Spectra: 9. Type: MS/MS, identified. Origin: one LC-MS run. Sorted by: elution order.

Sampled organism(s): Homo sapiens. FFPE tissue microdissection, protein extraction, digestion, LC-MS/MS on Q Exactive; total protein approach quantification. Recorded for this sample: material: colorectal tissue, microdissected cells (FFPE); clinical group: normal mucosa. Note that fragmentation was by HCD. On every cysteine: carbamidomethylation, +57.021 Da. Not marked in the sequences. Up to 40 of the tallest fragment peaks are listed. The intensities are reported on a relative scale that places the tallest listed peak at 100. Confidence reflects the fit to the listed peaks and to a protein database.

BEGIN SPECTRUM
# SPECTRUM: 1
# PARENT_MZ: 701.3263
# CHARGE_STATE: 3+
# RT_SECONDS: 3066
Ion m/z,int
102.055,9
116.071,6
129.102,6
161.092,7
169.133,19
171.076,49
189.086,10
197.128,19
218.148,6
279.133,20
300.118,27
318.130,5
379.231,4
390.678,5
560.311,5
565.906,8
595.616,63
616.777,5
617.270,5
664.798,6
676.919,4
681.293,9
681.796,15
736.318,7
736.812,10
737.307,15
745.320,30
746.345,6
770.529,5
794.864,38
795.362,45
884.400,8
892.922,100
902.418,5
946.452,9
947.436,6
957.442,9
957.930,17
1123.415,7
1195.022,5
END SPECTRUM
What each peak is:
mz,ion
218.15,y2
560.31,y5
946.45,y9
616.78,y12++
681.29,y13++
745.32,y14++
794.86,y15++
892.92,y17++
595.62,y17+++
957.44,y18++
189.09,b2
318.13,b3
129.10,y1-H2O
736.32,y14-H2O++
736.81,y14-NH3++
884.40,y17-NH3++
171.08,b2-H2O
300.12,b3-H2O
161.09,a2
169.13,internal-PV-CO
197.13,internal-PV
102.06,imm(E)
681.80,y13++ isotope
795.36,y15++ isotope
Interpretation: STEPVVQENGDEAGEGREAK [good]
Intensity explained: 80%
Order not fixed by the main ion series: S1-T2, P4-V5, N9-D11, E12-E15, G16-E18, A19-K20

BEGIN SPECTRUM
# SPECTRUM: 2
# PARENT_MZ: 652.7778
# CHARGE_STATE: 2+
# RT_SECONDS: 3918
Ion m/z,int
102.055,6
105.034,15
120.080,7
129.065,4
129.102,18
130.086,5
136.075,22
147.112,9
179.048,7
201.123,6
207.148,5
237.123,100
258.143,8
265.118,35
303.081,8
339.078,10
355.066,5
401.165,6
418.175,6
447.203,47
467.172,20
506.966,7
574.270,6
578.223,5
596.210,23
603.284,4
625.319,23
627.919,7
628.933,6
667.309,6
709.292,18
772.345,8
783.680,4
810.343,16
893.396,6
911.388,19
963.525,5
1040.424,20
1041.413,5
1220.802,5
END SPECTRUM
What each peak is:
mz,ion
179.05,y1
339.08,y2
467.17,y3
596.21,y4
709.29,y5
810.34,y6
911.39,y7
1040.42,y8
265.12,b2
893.40,y7-H2O
447.20,y7-H2O++
237.12,a2
258.14,internal-EK
418.18,internal-EKC
102.06,imm(E)
136.08,imm(Y)
Interpretation: TYETTLEKCC [firm]
Intensity explained: 67%
Order not fixed by the main ion series: T1-Y2

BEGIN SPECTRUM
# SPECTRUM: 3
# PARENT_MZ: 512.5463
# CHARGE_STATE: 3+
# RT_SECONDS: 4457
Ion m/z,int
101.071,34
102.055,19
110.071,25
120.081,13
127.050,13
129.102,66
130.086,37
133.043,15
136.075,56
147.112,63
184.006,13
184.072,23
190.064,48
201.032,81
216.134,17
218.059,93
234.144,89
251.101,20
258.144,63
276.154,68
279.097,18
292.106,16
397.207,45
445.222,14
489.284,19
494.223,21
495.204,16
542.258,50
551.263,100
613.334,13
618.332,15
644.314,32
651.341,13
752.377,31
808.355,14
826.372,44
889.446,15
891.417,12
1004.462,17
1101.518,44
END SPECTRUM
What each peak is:
mz,ion
147.11,y1
276.15,y2
651.34,y5
752.38,y6
889.45,y7
445.22,y7++
1004.46,y8
1101.52,y9
551.26,y9++
218.06,b2
129.10,y1-H2O
130.09,y1-NH3
258.14,y2-H2O
494.22,y8-NH3++
542.26,y9-H2O++
190.06,a2
102.06,imm(E)
110.07,imm(H)
120.08,imm(F)
133.04,imm(C(cam))
Interpretation: GCGCPDHTFLDEK [firm]
Intensity explained: 58%
Order not fixed by the main ion series: G1-C2, G3-C4, F9-D11

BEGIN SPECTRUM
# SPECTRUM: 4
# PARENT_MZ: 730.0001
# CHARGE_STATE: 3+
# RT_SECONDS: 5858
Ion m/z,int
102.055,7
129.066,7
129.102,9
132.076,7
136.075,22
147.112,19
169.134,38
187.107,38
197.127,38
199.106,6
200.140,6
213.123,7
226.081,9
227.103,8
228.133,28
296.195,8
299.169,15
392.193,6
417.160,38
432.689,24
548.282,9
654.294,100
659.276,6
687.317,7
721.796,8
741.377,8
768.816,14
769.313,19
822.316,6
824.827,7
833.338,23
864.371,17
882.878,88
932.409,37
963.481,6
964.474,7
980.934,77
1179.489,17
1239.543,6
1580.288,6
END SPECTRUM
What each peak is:
mz,ion
147.11,y1
548.28,y4
1179.49,y10
768.82,y13++
833.34,y14++
882.88,y15++
932.41,y16++
980.93,y17++
654.29,y17+++
687.32,y18+++
129.07,b2
228.13,b3
129.10,y1-H2O
824.83,y14-NH3++
200.14,a3
169.13,internal-VP-CO
197.13,internal-VP
296.20,internal-VPV
102.06,imm(E)
136.08,imm(Y)
769.31,y13++ isotope
Interpretation: AGVPVVEGYHGEDQSDQCLK [good]
Intensity explained: 72%
Order not fixed by the main ion series: A1-G2, G8-H10, G11-D16, Q17-L19

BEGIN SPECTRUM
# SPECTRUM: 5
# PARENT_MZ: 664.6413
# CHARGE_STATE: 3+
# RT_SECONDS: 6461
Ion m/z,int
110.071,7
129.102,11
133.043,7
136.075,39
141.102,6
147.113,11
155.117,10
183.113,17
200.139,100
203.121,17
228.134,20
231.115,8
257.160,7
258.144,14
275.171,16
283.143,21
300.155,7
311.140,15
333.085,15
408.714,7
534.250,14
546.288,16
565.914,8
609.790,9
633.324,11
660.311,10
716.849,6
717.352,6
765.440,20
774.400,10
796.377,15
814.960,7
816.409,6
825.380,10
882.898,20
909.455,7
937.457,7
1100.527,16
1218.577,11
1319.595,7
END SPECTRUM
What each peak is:
mz,ion
147.11,y1
275.17,y2
534.25,y5
633.32,y6
796.38,y7
909.46,y8
1218.58,y11
609.79,y11++
660.31,y12++
716.85,y13++
825.38,y15++
882.90,y16++
228.13,b2
129.10,y1-H2O
257.16,y2-H2O
258.14,y2-NH3
200.14,a2
333.09,internal-DGC
110.07,imm(H)
133.04,imm(C(cam))
136.08,imm(Y)
717.35,y13++ isotope
Interpretation: NIDGCLTN(+0.98)GHIYVSGDQK [firm]
Intensity explained: 64%
Order not fixed by the main ion series: N1-I2, G4-C5, N8-H10, S14-D16

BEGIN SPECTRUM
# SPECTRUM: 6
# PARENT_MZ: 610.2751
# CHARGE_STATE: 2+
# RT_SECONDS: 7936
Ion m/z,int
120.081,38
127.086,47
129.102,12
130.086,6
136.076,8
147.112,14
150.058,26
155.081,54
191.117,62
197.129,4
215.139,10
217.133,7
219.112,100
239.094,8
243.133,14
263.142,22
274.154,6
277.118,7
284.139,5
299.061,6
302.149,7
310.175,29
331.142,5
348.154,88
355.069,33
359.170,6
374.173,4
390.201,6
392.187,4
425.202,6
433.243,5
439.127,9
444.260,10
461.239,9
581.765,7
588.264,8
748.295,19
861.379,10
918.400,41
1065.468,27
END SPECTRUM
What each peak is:
mz,ion
147.11,y1
310.18,y2
425.20,y3
588.26,y4
748.30,y5
861.38,y6
918.40,y7
1065.47,y8
581.77,y9++
155.08,b2
302.15,b3
359.17,b4
129.10,y1-H2O
130.09,y1-NH3
284.14,b3-H2O
127.09,a2
274.15,a3
331.14,internal-GLC
439.13,internal-CYD
120.08,imm(F)
136.08,imm(Y)
Interpretation: GPFGLCYDYK [firm]
Intensity explained: 46%
Order not fixed by the main ion series: none

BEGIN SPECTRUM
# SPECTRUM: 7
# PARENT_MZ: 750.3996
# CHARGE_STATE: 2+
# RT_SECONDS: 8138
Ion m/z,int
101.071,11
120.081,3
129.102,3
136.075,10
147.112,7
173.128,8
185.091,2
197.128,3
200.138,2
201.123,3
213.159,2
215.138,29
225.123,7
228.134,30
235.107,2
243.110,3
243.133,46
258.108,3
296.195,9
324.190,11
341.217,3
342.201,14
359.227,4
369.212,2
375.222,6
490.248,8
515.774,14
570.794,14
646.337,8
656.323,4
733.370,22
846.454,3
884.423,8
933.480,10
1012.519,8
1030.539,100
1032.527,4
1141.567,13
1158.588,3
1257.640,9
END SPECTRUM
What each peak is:
mz,ion
147.11,y1
375.22,y3
490.25,y4
646.34,y6
733.37,y7
846.45,y8
933.48,y9
1030.54,y10
515.77,y10++
1158.59,y11
243.13,b2
342.20,b3
129.10,y1-H2O
1012.52,y10-H2O
1141.57,y11-NH3
570.79,y11-H2O++
225.12,b2-H2O
324.19,b3-H2O
215.14,a2
173.13,internal-SI-CO
185.09,internal-PS
200.14,internal-VQ-CO
201.12,internal-SI
213.16,internal-LV
228.13,internal-VQ
341.22,internal-LVQ
101.07,imm(Q)
Interpretation: ELVQPSISGVDLDK [firm]
Intensity explained: 86%
Order not fixed by the main ion series: E1-L2, G9-V10, L12-D13

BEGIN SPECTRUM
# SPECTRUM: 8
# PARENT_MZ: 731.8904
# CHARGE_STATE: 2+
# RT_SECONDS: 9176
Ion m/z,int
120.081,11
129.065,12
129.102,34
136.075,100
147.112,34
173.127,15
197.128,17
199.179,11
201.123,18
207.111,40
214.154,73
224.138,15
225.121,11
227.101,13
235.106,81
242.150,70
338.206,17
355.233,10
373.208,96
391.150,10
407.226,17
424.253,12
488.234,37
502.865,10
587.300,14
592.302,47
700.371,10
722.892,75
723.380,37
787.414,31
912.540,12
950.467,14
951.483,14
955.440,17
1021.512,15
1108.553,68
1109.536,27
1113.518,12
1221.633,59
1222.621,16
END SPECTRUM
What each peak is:
mz,ion
147.11,y1
373.21,y3
488.23,y4
587.30,y5
787.41,y7
950.47,y8
1021.51,y9
1108.55,y10
1221.63,y11
242.15,b2
355.23,b3
129.10,y1-H2O
224.14,b2-H2O
225.12,b2-NH3
338.21,b3-NH3
424.25,b4-H2O
214.15,a2
722.89,p-H2O++
723.38,p-NH3++
173.13,internal-IS-CO
201.12,internal-IS
207.11,internal-AY-CO
227.10,internal-PE
235.11,internal-AY
136.08,imm(Y)
Interpretation: QLISAYSLVDPEK [firm]
Intensity explained: 80%
Order not fixed by the main ion series: Q1-L2, S7-L8, P11-E12

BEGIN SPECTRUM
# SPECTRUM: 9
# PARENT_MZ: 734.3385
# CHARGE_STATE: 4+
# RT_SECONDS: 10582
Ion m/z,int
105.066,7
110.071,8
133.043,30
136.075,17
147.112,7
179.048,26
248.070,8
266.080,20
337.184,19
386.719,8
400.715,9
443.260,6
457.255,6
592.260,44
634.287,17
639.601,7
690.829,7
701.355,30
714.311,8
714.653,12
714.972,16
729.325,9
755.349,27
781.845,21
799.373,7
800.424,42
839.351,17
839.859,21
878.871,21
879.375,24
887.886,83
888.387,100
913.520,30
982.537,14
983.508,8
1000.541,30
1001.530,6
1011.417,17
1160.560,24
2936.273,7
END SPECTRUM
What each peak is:
mz,ion
179.05,y1
266.08,y2
781.85,y14++
887.89,y16++
592.26,y16+++
1011.42,y18++
701.36,b6
800.42,b7
400.72,b7++
457.26,b8++
1000.54,b9
1160.56,b10
248.07,y2-H2O
879.38,y16-NH3++
982.54,b9-H2O
983.51,b9-NH3
110.07,imm(H)
133.04,imm(C(cam))
136.08,imm(Y)
888.39,y16++ isotope
Interpretation: TSQREVVLSCPN(+0.98)GGSLTHTYTHIESC [good]
Intensity explained: 68%
Order not fixed by the main ion series: T1-V6, P11-N12, G13-E24